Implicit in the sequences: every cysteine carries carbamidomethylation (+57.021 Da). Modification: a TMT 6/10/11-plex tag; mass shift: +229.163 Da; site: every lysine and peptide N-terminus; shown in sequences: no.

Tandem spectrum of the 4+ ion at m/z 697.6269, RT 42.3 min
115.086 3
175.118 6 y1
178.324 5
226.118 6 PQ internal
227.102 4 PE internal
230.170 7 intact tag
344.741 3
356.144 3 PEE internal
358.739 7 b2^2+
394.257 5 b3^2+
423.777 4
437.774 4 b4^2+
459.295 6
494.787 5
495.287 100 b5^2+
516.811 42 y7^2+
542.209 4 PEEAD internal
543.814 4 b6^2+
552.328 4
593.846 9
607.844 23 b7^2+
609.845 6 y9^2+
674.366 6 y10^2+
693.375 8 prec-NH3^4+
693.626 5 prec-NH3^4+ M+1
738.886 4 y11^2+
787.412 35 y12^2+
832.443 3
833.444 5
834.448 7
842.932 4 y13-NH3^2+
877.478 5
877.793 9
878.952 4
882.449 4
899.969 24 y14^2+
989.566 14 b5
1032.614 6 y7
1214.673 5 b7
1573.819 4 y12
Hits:
#1 KEASDPQPEEADGGLKSWR (confidence 99%)
Calculated monoisotopic mass: 2786.4808 Da; Source protein: F-actin-capping protein subunit alpha-1 (CAPZA1, P52907); Location: 103-121; Organism: Homo sapiens; Measured neutral mass: 2786.478 Da; Order not fixed by the main ion series: K1-E2, A11-D12, G13-W18

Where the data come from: Source organism: Homo sapiens. Conditions of this sample: material: cultured cells. Digestion was done with trypsin. The peptide ions were fragmented by HCD; the mass spectrometer was Orbitrap Fusion Lumos.